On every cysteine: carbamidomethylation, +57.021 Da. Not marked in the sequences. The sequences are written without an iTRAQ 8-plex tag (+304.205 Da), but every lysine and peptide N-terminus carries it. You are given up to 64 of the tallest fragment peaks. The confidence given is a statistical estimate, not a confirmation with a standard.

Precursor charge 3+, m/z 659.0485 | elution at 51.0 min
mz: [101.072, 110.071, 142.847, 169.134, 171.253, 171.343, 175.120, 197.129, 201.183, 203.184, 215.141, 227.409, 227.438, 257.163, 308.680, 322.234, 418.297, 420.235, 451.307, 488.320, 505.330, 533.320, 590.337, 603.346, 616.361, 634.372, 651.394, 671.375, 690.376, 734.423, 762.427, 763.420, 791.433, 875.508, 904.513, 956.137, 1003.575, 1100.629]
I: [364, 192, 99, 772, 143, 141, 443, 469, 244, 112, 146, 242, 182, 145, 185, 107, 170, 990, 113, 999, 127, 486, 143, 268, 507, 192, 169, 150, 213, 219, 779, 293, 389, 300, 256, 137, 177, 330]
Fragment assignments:
y1 +R 175.120
y4 +TIV 488.320
y5 +N(deam) 603.346
y6 +S 690.376
y7 +T 791.433
y8 +I 904.513
y9 +V 1003.575
y10 +P 1100.629
b1 +D 420.235
b2 +L 533.320
b3 +T 634.372
b4 +Q 762.427
b5 +L 875.508
y2-NH3 257.163
b3-H2O 616.361
a2 505.330
internal-PV-CO 169.134
internal-PV 197.129
Imm-Q 101.072
Putative peptide: DLTQLPVITSN(deam)TIVR (0.99)
Mods: deamidation on N11
Molecular formula: C80[13C]7H151N22[15N]O28
Precursor error: -3.4 ppm
Matched intensity: 72%
Cleavages seen: 12 of 14
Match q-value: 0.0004

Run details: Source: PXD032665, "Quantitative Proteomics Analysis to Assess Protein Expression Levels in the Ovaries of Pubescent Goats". The analysed material came from Capra hircus. Sample conditions: strain: Anhui white goat; material: ovary; itraq mix: prepubertal and pubertal ovaries. Digest: trypsin. Measured on Q Exactive HF.